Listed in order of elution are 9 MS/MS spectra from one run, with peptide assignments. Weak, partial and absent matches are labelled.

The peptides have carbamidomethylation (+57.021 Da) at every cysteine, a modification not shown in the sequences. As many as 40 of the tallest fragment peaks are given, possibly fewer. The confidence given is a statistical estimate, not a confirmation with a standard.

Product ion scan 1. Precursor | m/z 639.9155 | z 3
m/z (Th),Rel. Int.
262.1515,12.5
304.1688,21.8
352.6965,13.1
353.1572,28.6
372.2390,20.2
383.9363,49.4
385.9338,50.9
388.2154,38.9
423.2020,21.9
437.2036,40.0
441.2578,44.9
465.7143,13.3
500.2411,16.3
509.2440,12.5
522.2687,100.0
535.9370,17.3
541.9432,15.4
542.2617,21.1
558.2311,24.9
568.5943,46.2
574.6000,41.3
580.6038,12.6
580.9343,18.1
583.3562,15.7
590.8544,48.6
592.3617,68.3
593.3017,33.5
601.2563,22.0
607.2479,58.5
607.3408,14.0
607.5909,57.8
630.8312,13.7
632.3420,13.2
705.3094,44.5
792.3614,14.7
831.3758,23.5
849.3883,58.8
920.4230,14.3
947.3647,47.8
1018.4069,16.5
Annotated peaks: {"y2": 262.1515, "y4": 522.2687, "y9": 947.3647, "y10": 1018.4069, "y11^2": 558.2311, "b3": 372.2390, "y8-H3PO4": 792.3614, "y9-H3PO4": 849.3883, "y10-H3PO4": 920.4230, "y11-H3PO4^2": 509.2440, "b4-H3PO4": 441.2578, "b6-H3PO4": 705.3094, "b6-H3PO4^2": 353.1572, "b8-H3PO4^2": 437.2036, "b9-H3PO4^2": 465.7143}
Possible identities:
  SRKS[+79.9663]PS[+79.9663]PAGGGSS[+79.9663]PYSR - 0.75
  SRKS[+79.9663]PS[+79.9663]PAGGGS[+79.9663]SPYSR - 0.15
  S[+79.9663]RKSPS[+79.9663]PAGGGSS[+79.9663]PYSR - 0.05
The peaks do not settle the modification site.
Protein: Cyclin-dependent kinase 13 (CDK13, Q14004)

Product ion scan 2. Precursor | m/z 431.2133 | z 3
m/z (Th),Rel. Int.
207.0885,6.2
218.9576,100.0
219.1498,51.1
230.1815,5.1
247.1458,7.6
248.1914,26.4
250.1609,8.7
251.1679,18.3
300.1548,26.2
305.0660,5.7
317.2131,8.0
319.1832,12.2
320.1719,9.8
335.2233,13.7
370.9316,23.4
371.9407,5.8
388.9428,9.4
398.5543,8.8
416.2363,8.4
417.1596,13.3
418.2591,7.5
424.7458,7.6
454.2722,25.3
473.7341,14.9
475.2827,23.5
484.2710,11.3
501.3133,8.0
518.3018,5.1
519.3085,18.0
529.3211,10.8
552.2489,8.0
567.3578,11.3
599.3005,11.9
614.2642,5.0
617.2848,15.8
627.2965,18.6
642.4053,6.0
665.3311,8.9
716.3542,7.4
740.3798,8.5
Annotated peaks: {"y2": 248.1914, "y4": 552.2489, "y5": 665.3311, "b2": 250.1609, "b3": 417.1596, "b5": 627.2965, "b6": 740.3798, "y2-H2O": 230.1815, "y3-H3PO4": 317.2131, "y4-H3PO4": 454.2722, "y5-H3PO4": 567.3578, "b3-H3PO4": 319.1832, "b4-H3PO4": 416.2363, "b5-H3PO4": 529.3211, "b6-H3PO4": 642.4053, "b8-H3PO4^2": 473.7341, "a5": 599.3005, "prec-H3PO4^3": 398.5543}
Possible identities:
  SR[+6.0201]S[+79.9663]PIIHS[+79.9663]PK[+4.0251] - 0.98
Modifications: a heavy SILAC label on R2, phosphorylation on S3, phosphorylation on S8 and a SILAC label on K10; Calculated mass: 1290.6132 Da; Protein: Pre-mRNA cleavage complex 2 protein Pcf11 (PCF11, O94913)

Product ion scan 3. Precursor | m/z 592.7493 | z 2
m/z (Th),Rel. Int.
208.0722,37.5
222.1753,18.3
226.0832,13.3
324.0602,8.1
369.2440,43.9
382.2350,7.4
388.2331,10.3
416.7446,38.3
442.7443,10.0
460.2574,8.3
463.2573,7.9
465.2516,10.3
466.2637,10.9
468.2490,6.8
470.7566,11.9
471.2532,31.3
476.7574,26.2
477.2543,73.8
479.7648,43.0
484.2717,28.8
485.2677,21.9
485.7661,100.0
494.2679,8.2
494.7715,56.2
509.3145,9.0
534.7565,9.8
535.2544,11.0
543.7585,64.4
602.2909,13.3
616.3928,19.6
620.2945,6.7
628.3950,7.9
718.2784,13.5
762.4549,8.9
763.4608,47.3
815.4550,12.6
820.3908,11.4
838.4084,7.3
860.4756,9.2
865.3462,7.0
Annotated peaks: {"y2": 222.1753, "y3": 369.2440, "y4": 484.2717, "y5": 616.3928, "y6": 763.4608, "y6^2": 382.2350, "y4-H2O": 466.2637, "y7-H3PO4^2": 416.7446, "y8-H3PO4^2": 460.2574, "b3-H3PO4": 324.0602, "b6-H3PO4": 718.2784, "b7-H3PO4": 865.3462, "prec-H3PO4^2": 543.7585}
Possible identities:
  S[+79.9663]SS[+79.9663]FK[+4.0251]DFAK[+4.0251] - 0.80
  SS[+79.9663]S[+79.9663]FK[+4.0251]DFAK[+4.0251] - 0.10
  S[+79.9663]S[+79.9663]SFK[+4.0251]DFAK[+4.0251] - 0.10
The peaks do not settle the modification site.
Protein: SAM and SH3 domain-containing protein 3 (SASH3, O75995)

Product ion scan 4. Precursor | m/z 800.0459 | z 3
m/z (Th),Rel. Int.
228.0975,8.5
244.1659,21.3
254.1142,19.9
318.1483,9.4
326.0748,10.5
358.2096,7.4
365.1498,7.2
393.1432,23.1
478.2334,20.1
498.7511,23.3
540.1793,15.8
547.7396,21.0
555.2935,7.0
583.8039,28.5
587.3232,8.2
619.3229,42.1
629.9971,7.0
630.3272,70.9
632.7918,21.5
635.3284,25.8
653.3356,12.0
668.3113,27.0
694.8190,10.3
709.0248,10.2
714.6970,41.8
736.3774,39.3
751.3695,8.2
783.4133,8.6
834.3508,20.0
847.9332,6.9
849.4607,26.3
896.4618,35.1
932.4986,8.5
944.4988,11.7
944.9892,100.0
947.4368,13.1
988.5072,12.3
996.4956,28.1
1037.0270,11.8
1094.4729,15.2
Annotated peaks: {"y16^2": 783.4133, "y17^2": 847.9332, "y18^2": 896.4618, "y19^2": 944.9892, "y20^2": 988.5072, "y21^2": 1037.0270, "b3": 326.0748, "b3-H3PO4": 228.0975}
Possible identities:
  SAS[+79.9663]PSPPESLVEEER[+6.0201]PSGPGGGGK[+4.0251] - 0.60
  S[+79.9663]ASPSPPESLVEEER[+6.0201]PSGPGGGGK[+4.0251] - 0.30
The peaks do not settle the modification site.
Protein: Transducin-like enhancer protein 2 (TLE2, Q04725)

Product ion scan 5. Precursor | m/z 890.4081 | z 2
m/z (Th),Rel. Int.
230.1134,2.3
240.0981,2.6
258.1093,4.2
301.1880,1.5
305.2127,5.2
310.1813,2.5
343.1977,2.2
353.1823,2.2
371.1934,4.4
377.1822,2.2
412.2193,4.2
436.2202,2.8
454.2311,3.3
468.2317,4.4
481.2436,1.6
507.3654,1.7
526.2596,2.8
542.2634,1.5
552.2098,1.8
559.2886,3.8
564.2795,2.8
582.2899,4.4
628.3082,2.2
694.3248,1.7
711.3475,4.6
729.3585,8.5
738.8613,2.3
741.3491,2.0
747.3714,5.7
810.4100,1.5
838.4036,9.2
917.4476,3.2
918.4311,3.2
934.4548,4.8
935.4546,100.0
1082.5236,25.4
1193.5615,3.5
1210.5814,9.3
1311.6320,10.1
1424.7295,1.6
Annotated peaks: {"y2": 310.1813, "y4": 526.2596, "y6": 741.3491, "y7": 838.4036, "y8": 935.4546, "y8^2": 468.2317, "y9": 1082.5236, "y10": 1210.5814, "y11": 1311.6320, "y8-H2O": 917.4476, "y8-NH3": 918.4311, "y10-NH3": 1193.5615, "b3-H3PO4": 258.1093, "b4-H3PO4": 371.1934, "b5-H2O": 552.2098, "b7-H3PO4": 747.3714, "int TQ": 230.1134, "int LTQ": 343.1977, "int TQF": 377.1822}
Possible identities:
  TSS[+79.9663]LTQFPPSQSEER[+6.0201] - 0.30
  TS[+79.9663]SLTQFPPSQSEER[+6.0201] - 0.30
  T[+79.9663]SSLTQFPPSQSEER[+6.0201] - 0.25
The peaks do not settle the modification site.
Protein: Ran-binding protein 3 (RANBP3, Q9H6Z4)

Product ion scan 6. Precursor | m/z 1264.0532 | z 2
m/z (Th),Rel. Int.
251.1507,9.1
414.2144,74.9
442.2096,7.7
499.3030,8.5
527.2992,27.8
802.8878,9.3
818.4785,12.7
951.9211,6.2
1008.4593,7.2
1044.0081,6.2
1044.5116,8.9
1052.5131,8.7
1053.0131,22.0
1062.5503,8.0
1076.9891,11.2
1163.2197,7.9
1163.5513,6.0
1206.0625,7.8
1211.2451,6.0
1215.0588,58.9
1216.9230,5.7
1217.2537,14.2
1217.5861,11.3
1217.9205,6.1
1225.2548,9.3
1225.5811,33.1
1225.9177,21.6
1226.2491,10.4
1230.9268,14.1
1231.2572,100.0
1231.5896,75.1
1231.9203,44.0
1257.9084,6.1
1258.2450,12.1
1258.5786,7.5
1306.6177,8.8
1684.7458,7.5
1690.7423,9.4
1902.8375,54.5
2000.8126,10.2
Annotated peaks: {"y6": 818.4785, "y8": 1062.5503, "y10": 1306.6177, "y16": 2000.8126, "b3": 414.2144, "b4": 527.2992, "y14-H3PO4": 1690.7423, "y16-H3PO4": 1902.8375, "y16-H3PO4^2": 951.9211, "y18-H3PO4^2": 1076.9891, "a4": 499.3030, "prec-H3PO4^2": 1215.0588}
Possible identities:
  IYHLPDAES[+79.9663]DEDEDFK[+4.0251]EQTR[+6.0201] - 0.90
Modifications: phosphorylation on S9, a SILAC label on K16 and a heavy SILAC label on R20; Calculated mass: 2526.0833 Da; Protein: Septin-2 (SEPTIN2, Q15019)

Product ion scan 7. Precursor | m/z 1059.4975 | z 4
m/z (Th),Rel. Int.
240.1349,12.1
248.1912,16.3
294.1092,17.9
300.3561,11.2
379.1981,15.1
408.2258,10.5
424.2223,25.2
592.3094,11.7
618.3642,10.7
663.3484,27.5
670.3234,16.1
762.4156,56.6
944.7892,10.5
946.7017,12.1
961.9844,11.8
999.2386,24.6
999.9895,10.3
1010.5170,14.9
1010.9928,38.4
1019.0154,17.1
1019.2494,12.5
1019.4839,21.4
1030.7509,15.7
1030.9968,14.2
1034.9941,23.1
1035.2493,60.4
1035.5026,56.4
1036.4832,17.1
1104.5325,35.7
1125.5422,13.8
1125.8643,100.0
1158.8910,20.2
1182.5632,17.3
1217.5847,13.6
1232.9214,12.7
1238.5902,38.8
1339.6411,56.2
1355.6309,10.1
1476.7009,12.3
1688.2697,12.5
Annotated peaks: {"y3": 424.2223, "y12": 1339.6411, "y12^2": 670.3234, "y13": 1476.7009, "y23^2": 1238.5902, "y26^3": 944.7892, "y28^3": 1036.4832, "y31^2": 1688.2697, "y31^3": 1125.8643, "y32^3": 1158.8910, "y33^3": 1182.5632, "b7-H3PO4": 592.3094, "b8-H3PO4": 663.3484, "b9-H3PO4": 762.4156, "b22-H2O^2": 1104.5325, "prec-H3PO4^4": 1034.9941, "int PAA": 240.1349, "prec-H3PO4^4 isotope": 1035.2493, "prec-H3PO4^4 2nd isotope": 1035.5026}
Possible identities:
  SGPLS[+79.9663]PAAVPGNQM[+15.9949]PPR[+6.0201]PPSGQSDSIMHPSMNQSSIAQDR[+6.0201] - 0.35
  SGPLS[+79.9663]PAAVPGNQMPPR[+6.0201]PPSGQSDSIM[+15.9949]HPSMNQSSIAQDR[+6.0201] - 0.10
  S[+79.9663]GPLSPAAVPGNQM[+15.9949]PPR[+6.0201]PPSGQSDSIMHPSMNQSSIAQDR[+6.0201] - 0.10
  anything else - 0.45
The peaks do not settle the modification site.

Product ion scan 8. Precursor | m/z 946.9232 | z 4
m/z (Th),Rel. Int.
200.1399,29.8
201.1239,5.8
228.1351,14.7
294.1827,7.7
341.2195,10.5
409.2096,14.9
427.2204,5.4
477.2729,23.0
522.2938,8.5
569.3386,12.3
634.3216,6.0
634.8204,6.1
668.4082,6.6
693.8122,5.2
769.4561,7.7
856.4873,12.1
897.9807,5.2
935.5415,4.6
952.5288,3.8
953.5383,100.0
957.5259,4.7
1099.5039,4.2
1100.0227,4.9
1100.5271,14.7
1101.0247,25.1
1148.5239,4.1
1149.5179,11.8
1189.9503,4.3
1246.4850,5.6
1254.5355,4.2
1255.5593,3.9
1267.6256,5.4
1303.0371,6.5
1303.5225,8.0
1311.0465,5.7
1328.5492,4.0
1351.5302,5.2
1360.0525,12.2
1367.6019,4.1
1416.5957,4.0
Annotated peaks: {"y5": 569.3386, "y6": 668.4082, "y7": 769.4561, "y8": 856.4873, "y9": 953.5383, "y9^2": 477.2729, "b2": 228.1351, "b3": 341.2195, "b10": 1255.5593, "b21^2": 1303.0371, "b22^2": 1360.0525, "b23^2": 1416.5957, "y9-H2O": 935.5415, "b22-H3PO4^2": 1311.0465, "b22-NH3^2": 1351.5302, "b23-H3PO4^2": 1367.6019, "a2": 200.1399, "int TV": 201.1239}
Possible identities:
  NLLEENFEEHSM[+15.9949]S[+79.9663]PER[+6.0201]EMGNENIPSTVSTISR[+6.0201] - 0.40
  NLLEENFEEHSMS[+79.9663]PER[+6.0201]EM[+15.9949]GNENIPSTVSTISR[+6.0201] - 0.40
  NLLEENFEEHS[+79.9663]MSPER[+6.0201]EM[+15.9949]GNENIPSTVSTISR[+6.0201] - 0.10
The peaks do not settle the modification site.
Protein: Breast cancer type 1 susceptibility protein (BRCA1, P38398)

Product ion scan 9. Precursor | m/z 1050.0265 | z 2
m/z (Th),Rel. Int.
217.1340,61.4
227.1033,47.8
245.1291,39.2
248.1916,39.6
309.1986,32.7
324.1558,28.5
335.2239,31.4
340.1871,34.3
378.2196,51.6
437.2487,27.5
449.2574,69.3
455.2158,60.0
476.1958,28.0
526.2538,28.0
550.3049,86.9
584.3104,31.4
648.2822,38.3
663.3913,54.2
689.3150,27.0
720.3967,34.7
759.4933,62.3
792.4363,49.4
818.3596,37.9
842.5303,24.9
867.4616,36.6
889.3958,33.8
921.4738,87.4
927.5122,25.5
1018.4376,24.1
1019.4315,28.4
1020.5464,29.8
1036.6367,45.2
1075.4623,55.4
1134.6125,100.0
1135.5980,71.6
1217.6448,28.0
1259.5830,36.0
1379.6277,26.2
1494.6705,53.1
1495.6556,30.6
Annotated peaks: {"y2": 248.1916, "y3": 335.2239, "y7": 759.4933, "y10": 1134.6125, "b2": 245.1291, "b5": 584.3104, "y8-H3PO4": 842.5303, "y10-H3PO4": 1036.6367, "y11-H3PO4": 1217.6448, "y17-H3PO4^2": 927.5122, "b8-H3PO4": 867.4616, "a2": 217.1340, "int PPE": 324.1558, "int PEI": 340.1871}
Possible identities:
  FPPEITVT[+79.9663]PPT[+79.9663]PTLLSPK[+4.0251] - 0.65
  FPPEIT[+79.9663]VTPPT[+79.9663]PTLLSPK[+4.0251] - 0.30
The peaks do not settle the modification site.
Protein: Calcineurin-binding protein cabin-1 (CABIN1, Q9Y6J0)

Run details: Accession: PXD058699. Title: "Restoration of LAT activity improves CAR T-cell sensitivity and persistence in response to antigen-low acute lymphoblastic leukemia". Sample source (organism): Homo sapiens. Recorded for this sample: strain: Jurkat (CD22BBz CAR clone) co-incubated with NALM6; material: cells; time: 15 min co-incubation; extract: phosphopeptides (TiO2 and Fe-NTA enrichment); fraction: high pH fraction 11. The digestion used trypsin. The instrument in this experiment was Q Exactive HF-X; ions were fragmented by HCD.